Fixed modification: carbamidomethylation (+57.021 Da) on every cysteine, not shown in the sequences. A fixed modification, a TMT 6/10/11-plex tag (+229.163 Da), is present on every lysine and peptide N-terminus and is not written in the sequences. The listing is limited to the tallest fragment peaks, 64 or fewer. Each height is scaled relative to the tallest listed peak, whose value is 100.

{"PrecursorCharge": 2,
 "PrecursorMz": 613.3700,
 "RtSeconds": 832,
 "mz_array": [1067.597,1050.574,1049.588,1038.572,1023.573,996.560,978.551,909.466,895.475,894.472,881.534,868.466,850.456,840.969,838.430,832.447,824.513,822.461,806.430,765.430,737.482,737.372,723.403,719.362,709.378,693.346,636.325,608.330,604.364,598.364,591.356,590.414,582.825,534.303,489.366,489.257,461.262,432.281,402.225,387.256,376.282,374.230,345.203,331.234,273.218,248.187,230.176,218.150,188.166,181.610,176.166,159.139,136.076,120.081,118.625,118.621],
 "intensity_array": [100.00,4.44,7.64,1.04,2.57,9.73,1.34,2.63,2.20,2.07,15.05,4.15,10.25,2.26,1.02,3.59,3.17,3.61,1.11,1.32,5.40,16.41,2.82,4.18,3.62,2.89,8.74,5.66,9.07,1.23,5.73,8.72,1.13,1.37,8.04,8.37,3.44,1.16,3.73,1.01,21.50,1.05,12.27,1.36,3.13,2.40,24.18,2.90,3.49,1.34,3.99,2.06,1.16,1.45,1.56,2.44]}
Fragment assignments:
- 376.28: y1+ +K
- 489.37: y2+ +I
- 590.41: y3+ +T
- 737.48: y4+ +F
- 824.51: y5+ +S
- 881.53: y6+ +G
- 345.20: b1+ +D
- 402.23: b2+ +G
- 489.26: b3+ +S
- 636.33: b4+ +F
- 737.37: b5+ +T
- 850.46: b6+ +I
- 719.36: b5-H2O+
- 832.45: b6-H2O+
- 374.23: a2+
- 461.26: a3+
- 608.33: a4+
- 709.38: a5+
- 822.46: a6+
- 604.36: precursor-H2O++
- 120.08: imm. F
Ranking:
#1 DGSFTIK (confidence 0.99)
Modified residues: only the fixed ones; Formula: C50[13C]8H94N10[15N]2O16; Calculated mass: 1224.7120 Da; Backbone bonds with an ion: 6 of 6; Protein match: Uronate isomerase (uxaC, Q8XAI7); Location: 173-179; Species: Escherichia coli; Measured neutral mass: 1224.725 Da; Order not fixed by the main ion series: none

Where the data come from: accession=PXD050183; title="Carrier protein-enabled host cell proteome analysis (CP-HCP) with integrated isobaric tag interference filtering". The analysed material came from Escherichia coli. DH5-alpha E. coli grown in LB, lysed, trypsin-digested, TMT-labelled and multiplexed with varying carrier proteome and BSA; analysed on Orbitrap Fusion by data-dependent MS2 or SPS-MS3 with real-time search. Sample conditions: strain: DH5-alpha; material: cell lysate digest; medium: LB broth. Protease: trypsin. The instrument was Orbitrap Fusion, and the fragmentation method was HCD.